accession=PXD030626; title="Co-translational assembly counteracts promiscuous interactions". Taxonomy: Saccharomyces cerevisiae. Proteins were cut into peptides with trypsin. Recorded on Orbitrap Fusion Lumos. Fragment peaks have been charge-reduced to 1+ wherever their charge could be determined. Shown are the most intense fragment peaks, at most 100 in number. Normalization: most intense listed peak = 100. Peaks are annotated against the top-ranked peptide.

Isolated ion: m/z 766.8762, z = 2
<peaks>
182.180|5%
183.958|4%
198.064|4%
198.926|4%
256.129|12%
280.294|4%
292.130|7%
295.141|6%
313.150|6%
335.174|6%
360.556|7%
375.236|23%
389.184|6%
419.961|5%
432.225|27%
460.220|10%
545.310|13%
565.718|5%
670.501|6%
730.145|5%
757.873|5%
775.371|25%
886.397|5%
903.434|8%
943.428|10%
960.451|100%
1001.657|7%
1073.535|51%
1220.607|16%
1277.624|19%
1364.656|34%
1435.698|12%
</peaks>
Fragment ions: b3 (256.13) | internal-SGF (292.13) | b4-H2O (295.14) | b4 (313.15) | y3 (375.24) | a5 (432.23) | b5 (460.22) | parent-H2O^2+ (757.87) | y7 (775.37) | y8-NH3 (886.40) | y8 (903.43) | y9-NH3 (943.43) | y9 (960.45) | y10 (1073.54) | y11 (1220.61) | y12 (1277.62) | y13 (1364.66) | y14 (1435.70)
Plausible peptides:
1. PASGFLGQGNNDSIR - confident
PTMs: none; Precursor error: -0.0 ppm; Explained intensity: 82%; Protein: Protein PSP2 (PSP2, P50109); Protein's organism: Saccharomyces cerevisiae; Order not fixed by the main ion series: G9-D12, S13-R15